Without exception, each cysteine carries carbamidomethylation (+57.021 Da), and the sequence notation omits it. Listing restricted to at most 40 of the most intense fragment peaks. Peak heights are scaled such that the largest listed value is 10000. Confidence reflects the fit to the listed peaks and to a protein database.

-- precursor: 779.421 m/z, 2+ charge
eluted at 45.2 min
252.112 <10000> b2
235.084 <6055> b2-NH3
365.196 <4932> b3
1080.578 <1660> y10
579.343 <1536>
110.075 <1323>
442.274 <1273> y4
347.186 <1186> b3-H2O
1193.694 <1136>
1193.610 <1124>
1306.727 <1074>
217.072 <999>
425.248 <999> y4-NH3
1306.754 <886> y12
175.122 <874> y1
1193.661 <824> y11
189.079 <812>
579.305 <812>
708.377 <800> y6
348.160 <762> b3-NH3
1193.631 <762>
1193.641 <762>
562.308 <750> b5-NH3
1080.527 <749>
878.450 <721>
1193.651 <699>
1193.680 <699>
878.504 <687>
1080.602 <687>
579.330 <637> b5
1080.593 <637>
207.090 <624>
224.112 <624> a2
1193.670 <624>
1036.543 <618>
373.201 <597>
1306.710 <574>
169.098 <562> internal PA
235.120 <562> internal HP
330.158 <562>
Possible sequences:
1) NHIITTVAEHPAVR [0.99]
Monoisotopic mass: 1556.8423 Da
Matched intensity: 64%
Bond coverage: 7 of 13
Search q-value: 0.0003
Observed mass: 1556.827 Da
Residues whose order the peaks leave open: N1-H2, T6-A8, E9-H10, P11-V13

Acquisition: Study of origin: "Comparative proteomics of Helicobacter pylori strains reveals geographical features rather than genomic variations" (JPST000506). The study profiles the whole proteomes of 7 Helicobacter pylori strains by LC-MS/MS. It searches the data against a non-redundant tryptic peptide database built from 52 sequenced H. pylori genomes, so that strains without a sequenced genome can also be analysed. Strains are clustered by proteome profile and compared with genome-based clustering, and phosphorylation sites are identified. Sample details: organism: Helicobacter pylori. Enzyme used for proteolysis: trypsin.